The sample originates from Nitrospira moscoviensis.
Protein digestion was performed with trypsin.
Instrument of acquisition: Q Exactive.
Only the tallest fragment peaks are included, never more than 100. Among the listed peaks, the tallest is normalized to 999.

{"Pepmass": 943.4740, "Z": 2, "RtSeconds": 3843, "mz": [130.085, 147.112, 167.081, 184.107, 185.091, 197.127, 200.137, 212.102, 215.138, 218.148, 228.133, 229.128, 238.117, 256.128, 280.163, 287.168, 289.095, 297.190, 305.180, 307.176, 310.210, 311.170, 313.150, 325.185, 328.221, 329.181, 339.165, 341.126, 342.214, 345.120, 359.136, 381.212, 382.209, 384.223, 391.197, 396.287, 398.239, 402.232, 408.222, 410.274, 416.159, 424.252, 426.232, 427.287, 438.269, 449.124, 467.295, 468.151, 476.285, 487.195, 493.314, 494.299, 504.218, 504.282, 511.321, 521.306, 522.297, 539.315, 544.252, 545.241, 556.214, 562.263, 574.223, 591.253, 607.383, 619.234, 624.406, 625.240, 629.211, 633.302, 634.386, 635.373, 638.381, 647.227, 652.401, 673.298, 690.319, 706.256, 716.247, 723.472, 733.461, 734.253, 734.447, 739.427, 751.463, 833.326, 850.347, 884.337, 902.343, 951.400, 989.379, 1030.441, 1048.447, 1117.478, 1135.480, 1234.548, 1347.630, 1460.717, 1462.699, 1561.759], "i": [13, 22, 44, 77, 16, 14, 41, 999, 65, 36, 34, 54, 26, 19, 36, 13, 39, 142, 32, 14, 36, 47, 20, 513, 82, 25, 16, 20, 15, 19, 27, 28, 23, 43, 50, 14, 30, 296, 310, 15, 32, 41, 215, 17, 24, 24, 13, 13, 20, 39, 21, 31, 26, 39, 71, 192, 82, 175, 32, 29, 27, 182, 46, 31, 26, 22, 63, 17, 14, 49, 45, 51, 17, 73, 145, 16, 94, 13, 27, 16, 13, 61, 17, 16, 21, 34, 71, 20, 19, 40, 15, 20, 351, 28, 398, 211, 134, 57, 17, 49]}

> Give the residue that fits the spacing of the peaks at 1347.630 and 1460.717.
They sit 113.087 apart, and that matches leucine or isoleucine (L/I) (residue mass 113.084).

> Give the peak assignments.
  147.112 y1+ +K
  218.148 y2+ +A
  305.180 y3+ +S
  402.232 y4+ +P
  562.263 y5+ +C(+57.02)
  633.302 y6+ +A
  690.319 y7+ +G
  850.347 y8+ +C(+57.02)
  951.400 y9+ +T
  1048.447 y10+ +P
  1135.480 y11+ +S
  1234.548 y12+ +V
  1347.630 y13+ +L
  1460.717 y14+ +L
  1561.759 y15+ +T
  212.102 b2+ +PN
  325.185 b3+ +I
  426.232 b4+ +T
  539.315 b5+ +L
  652.401 b6+ +L
  751.463 b7+ +V
  130.085 y1-NH3+
  200.137 y2-H2O+
  287.168 y3-H2O+
  384.223 y4-H2O+
  544.252 y5-H2O+
  545.241 y5-NH3+
  673.298 y7-NH3+
  833.326 y8-NH3+
  1030.441 y10-H2O+
  1117.478 y11-H2O+
  307.176 b3-H2O+
  408.222 b4-H2O+
  521.306 b5-H2O+
  634.386 b6-H2O+
  635.373 b6-NH3+
  733.461 b7-H2O+
  734.447 b7-NH3+
  184.107 a2+
  297.190 a3+
  398.239 a4+
  511.321 a5+
  624.406 a6+
  723.472 a7+
  167.081 internal SP-H2O
  185.091 internal SP
  197.127 internal IT-H2O
  215.138 internal IT
  228.133 internal NI
  238.117 internal PSA-H2O
  256.128 internal PSA
  289.095 internal C(+57.02)GA
  310.210 internal ITL-H2O
  311.170 internal NIT-H2O
  328.221 internal ITL
  329.181 internal NIT
  341.126 internal PTC(+57.02)-H2O
  345.120 internal C(+57.02)PS
  359.136 internal PTC(+57.02)
  416.159 internal PTC(+57.02)G
  427.287 internal TLLV
  449.124 internal C(+57.02)GAC(+57.02)
  487.195 internal PTC(+57.02)GA
  647.227 internal PTC(+57.02)GAC(+57.02)

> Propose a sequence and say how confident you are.
PNITLLVSPTC(+57.02)GAC(+57.02)PSAK
Assignment confidence: 0.99

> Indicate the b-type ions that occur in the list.
b2, b3, b4, b5, b6 and b7.

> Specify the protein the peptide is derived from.
Putative Thioredoxin (NITMOv2_2266, A0A0K2GDI8), residues 2 to 19.